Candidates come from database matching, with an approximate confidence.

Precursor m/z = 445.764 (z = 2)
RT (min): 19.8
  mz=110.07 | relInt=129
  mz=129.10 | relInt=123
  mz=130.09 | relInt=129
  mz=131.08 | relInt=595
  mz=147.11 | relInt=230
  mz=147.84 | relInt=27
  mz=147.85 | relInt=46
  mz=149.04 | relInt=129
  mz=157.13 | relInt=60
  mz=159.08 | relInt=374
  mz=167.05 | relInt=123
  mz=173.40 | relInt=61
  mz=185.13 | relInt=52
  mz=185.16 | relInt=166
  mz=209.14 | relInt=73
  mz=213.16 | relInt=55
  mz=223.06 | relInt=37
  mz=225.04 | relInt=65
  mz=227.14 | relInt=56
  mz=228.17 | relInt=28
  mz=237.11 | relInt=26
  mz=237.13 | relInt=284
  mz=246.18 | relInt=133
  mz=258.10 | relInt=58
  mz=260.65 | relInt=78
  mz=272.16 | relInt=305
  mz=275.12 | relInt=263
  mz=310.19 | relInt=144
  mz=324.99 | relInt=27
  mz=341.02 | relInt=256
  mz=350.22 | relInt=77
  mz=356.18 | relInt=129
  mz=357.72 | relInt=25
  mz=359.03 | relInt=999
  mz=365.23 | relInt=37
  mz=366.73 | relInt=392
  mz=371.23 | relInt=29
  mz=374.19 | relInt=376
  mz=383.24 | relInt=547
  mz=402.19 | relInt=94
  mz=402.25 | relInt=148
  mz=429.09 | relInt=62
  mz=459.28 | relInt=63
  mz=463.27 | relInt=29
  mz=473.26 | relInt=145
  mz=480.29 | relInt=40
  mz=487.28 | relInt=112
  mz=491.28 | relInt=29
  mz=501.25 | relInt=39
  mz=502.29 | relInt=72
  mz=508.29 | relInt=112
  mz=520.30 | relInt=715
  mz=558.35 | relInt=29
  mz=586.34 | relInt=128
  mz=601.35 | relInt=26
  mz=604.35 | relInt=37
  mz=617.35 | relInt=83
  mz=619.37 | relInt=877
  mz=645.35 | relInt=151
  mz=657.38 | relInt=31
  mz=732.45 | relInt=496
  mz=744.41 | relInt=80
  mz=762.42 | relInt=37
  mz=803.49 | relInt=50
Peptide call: SAIVHHVK
Estimated confidence: confident
Also possible: n/a
Chemical formula: C40H67N13O10; Theoretical neutral mass: 889.5134 Da; Matched intensity: 74%; Bond coverage: 7 of 7; Species: Ferrimicrobium acidiphilum; Observed mass: 889.513 Da; Peptide ends: one end was not made by the enzyme; Order taken from the database: none
Fragment annotation:
| m/z | ion |
|---|---|
| 110.07 | Imm-H |
| 129.10 | y1-H2O |
| 130.09 | y1-NH3 |
| 131.08 | a2 |
| 147.11 | y1 |
| 157.13 | int AI-CO |
| 159.08 | b2 |
| 185.13 | int AI |
| 185.16 | int IV-CO |
| 209.14 | int VH-CO |
| 213.16 | int IV |
| 228.17 | y2-H2O |
| 237.13 | int VH |
| 246.18 | y2 |
| 260.65 | y4^2 |
| 272.16 | b3 |
| 275.12 | int HH |
| 310.19 | y5^2 |
| 350.22 | int IVH |
| 365.23 | y3-H2O |
| 366.73 | y6^2 |
| 371.23 | b4 |
| 374.19 | int VHH |
| 383.24 | y3 |
| 402.25 | y7^2 |
| 473.26 | int VHHV |
| 480.29 | a5 |
| 487.28 | int IVHH |
| 502.29 | y4-H2O |
| 508.29 | b5 |
| 520.30 | y4 |
| 617.35 | a6 |
| 619.37 | y5 |
| 645.35 | b6 |
| 732.45 | y6 |
| 744.41 | b7 |
| 803.49 | y7 |

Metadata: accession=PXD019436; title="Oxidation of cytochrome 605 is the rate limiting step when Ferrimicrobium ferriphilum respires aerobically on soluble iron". Derived from Ferrimicrobium acidiphilum DSM 19497. Conditions of this sample: run type: fraction series; strain: DSM 19497; material: cells; fraction: basic reverse phase fraction 09. The protease used was trypsin. Mass spectrometer: Orbitrap Fusion. Fragmentation method: HCD.